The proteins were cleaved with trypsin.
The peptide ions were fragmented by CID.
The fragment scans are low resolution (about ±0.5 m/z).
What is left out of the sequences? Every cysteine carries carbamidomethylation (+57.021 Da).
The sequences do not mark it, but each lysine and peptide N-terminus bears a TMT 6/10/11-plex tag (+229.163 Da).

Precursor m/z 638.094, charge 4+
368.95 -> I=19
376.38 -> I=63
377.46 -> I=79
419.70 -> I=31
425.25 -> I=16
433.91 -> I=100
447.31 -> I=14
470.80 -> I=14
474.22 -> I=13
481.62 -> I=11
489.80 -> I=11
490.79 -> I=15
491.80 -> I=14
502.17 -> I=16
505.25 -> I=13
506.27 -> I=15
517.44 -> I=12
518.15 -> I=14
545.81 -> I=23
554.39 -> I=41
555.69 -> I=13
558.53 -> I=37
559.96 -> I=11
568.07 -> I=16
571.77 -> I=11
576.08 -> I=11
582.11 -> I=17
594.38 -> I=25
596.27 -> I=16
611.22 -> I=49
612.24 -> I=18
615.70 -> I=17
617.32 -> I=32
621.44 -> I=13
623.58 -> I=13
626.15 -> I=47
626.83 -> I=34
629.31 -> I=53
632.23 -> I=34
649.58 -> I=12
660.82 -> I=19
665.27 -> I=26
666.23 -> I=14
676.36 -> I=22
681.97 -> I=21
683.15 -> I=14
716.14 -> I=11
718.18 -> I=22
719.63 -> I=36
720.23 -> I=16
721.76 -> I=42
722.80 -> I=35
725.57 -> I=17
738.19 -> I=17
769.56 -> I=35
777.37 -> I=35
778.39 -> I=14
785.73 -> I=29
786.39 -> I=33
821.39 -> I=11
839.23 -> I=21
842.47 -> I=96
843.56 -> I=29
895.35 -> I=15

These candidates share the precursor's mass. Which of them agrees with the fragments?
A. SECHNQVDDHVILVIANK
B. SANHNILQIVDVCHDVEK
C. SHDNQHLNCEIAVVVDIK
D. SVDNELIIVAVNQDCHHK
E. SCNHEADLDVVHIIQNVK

Answer: B

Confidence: 99%
Assignments: {"y1+": 376.38, "b5++": 377.46, "b6++": 433.91, "a3+": 474.22, "b3+": 502.17, "y2+": 505.25, "b8++": 554.39, "y7++": 558.53, "b9++ or b14+++": 611.22, "y9++": 665.27, "b11++": 718.18, "y4+": 719.63, "y10++ or y16+++": 721.76, "y11++": 786.39, "y12++": 842.47}